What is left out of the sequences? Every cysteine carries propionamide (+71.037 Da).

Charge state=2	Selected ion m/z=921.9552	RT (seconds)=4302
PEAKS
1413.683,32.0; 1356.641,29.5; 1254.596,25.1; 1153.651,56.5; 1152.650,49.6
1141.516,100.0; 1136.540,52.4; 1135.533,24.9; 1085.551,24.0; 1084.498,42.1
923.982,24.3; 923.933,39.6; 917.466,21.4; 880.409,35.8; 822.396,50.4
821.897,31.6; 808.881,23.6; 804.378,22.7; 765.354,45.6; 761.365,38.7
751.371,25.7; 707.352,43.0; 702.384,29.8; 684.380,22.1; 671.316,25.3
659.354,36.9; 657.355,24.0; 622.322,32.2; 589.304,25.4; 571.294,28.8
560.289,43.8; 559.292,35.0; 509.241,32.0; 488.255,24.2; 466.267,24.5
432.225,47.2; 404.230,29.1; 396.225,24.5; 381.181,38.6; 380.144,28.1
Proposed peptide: TVLCTLGGFEELQSM(ox)K (confidence 0.99)
Elemental formula: C79H131N19O27S2
Calculated monoisotopic mass: 1841.8903 Da
Mass error: +3.0 ppm
Bonds covered: 11 of 15
Protein: Striatin-interacting protein 1 (STRIP1, Q5VSL9)
Protein positions: 293-308
Precursor neutral mass: 1841.896 Da
Stretches of unproven order: T1-V2, G8-F9, S14-K16
Matched peaks:
* 381.181 = y3
* 509.241 = y4
* 622.322 = y5
* 751.371 = y6
* 880.409 = y7
* 1084.498 = y9
* 1141.516 = y10
* 1254.596 = y11
* 765.354 = y13²⁺
* 821.897 = y14²⁺
* 488.255 = b4
* 589.304 = b5
* 702.384 = b6
* 571.294 = b5-H2O
* 684.380 = b6-H2O
* 822.396 = y14²⁺+i

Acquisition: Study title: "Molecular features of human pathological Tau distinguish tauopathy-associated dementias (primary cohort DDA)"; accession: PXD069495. The sample was obtained from Homo sapiens. The sample: material: cerebral cortex; clinical group: chronic traumatic encephalopathy; extract: sarkosyl-insoluble fraction. The peptides result from digestion with trypsin. Mass spectrometer: timsTOF Pro.